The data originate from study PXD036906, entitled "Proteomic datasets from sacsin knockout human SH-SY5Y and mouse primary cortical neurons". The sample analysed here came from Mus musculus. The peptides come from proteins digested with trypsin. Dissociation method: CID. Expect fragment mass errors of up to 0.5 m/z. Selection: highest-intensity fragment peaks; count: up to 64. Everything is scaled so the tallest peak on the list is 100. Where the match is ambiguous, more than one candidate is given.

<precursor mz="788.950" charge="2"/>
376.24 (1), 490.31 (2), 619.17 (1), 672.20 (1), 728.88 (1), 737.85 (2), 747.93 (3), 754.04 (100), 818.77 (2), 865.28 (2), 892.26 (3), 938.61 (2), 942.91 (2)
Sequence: (+229.16)-TVGELLVTIC(+57.02)SR
Conf.: tentative
Precursor neutral mass: 1575.885 Da
Peak labels: nothing assigned